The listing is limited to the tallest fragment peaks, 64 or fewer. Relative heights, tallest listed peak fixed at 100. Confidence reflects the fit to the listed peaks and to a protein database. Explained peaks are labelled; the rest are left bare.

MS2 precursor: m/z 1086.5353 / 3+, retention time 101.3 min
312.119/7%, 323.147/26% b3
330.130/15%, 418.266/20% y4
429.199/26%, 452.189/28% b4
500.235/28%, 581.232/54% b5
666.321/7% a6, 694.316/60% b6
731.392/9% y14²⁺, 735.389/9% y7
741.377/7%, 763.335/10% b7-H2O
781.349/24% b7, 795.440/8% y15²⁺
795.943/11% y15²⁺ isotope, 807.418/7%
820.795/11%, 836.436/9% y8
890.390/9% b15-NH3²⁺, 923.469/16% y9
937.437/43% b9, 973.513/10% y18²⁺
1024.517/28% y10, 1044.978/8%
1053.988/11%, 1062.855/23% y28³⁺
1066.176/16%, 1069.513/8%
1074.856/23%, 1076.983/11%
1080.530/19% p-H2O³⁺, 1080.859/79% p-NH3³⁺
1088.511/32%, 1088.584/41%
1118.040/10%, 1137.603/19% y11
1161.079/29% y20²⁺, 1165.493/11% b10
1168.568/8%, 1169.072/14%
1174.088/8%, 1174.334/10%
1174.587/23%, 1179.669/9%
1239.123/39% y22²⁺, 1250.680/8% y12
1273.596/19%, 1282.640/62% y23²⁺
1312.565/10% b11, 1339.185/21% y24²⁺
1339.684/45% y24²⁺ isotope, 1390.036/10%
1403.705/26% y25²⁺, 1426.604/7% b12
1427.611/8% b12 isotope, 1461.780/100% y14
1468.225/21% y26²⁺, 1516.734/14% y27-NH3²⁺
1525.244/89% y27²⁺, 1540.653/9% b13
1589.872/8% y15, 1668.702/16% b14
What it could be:
- AHNEEISGVC[Nethylmaleimide]FNNQKPNLLTSTSTEGTLK - firm, 99%
Modifications: N-ethylmaleimide on C10
Elemental formula: C138H221N39O50S
Share of listed intensity explained: 74%
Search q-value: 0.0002
Protein match: Periodic tryptophan protein 1 homolog (nclb, A1Z8D0)
Observed mass: 3256.584 Da
Residues whose order the peaks leave open: G8-V9, P16-N17, S23-E25, G26-K29

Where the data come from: The sample was sourced from Drosophila melanogaster. The study asks how the E3 ubiquitin ligase Hakai contributes to the m6A mRNA methyltransferase complex in Drosophila S2R+ cells. Proteome analyses compared Hakai-depleted cells with lacZ dsRNA control cells using SILAC forward and reverse label swaps, and label-free proteomes were acquired for control knockdowns. Proteins were cut into peptides with trypsin. MS instrument: Q Exactive Plus | fragmentation: HCD.